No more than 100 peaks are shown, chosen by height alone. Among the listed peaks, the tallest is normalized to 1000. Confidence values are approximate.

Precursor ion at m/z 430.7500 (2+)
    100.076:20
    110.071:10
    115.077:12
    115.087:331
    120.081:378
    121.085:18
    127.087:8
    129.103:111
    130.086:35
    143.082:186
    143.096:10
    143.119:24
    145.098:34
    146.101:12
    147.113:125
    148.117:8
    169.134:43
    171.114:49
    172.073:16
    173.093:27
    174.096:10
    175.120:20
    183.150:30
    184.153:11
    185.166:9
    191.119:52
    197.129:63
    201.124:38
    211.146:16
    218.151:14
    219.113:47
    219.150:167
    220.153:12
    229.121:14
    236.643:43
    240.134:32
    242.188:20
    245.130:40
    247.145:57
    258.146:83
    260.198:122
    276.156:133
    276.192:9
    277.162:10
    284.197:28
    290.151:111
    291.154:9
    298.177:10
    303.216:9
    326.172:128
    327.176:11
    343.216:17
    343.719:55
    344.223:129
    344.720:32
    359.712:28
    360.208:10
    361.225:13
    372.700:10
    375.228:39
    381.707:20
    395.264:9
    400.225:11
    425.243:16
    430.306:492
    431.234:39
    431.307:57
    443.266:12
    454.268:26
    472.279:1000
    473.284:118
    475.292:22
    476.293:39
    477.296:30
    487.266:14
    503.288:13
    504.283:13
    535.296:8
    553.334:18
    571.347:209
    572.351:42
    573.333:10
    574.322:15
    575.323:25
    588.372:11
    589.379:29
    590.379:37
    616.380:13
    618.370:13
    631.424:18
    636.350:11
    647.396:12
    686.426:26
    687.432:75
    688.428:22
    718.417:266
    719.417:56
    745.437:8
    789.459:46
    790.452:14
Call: AAFVPVEK
How sure: high
Modifications: none
Share of listed intensity explained: 67%
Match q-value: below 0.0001
Protein's organism: Nitratidesulfovibrio vulgaris
Order taken from the database: none
Peak identities:
115.09  a(2)+
120.08  immonium F
121.09  immonium F isotope
129.10  y(1)-H2O+
130.09  y(1)-NH3+
143.08  b(2)+
147.11  y(1)+
148.12  y(1)+ isotope
169.13  int. VP-CO
191.12  int. AF-CO
197.13  int. VP
201.12  int. VE-CO
219.11  int. AF
219.15  int. FV-CO
220.15  int. FV-CO isotope
229.12  int. VE
236.64  y(4)++
247.15  int. FV
258.15  y(2)-H2O+
276.16  y(2)+
277.16  y(2)+ isotope
290.15  b(3)+
291.15  b(3)+ isotope
326.17  int. PVE
327.18  int. PVE isotope
359.71  y(6)++
375.23  y(3)+
425.24  int. VPVE
443.27  int. FVPV
454.27  y(4)-H2O+
472.28  y(4)+
473.28  y(4)+ isotope
553.33  y(5)-H2O+
571.35  y(5)+
572.35  y(5)+ isotope
718.42  y(6)+
719.42  y(6)+ isotope
789.46  y(7)+

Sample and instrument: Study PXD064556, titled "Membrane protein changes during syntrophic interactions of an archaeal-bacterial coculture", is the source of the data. Organisms in this study: Nitratidesulfovibrio vulgaris str. Hildenborough and Methanococcus maripaludis S2. The sample: material: whole cells; medium: CCMA medium, anaerobic, 37 °C; time: stationary phase. Cleaved with trypsin. Instrument and fragmentation method: Orbitrap Exploris 480, HCD.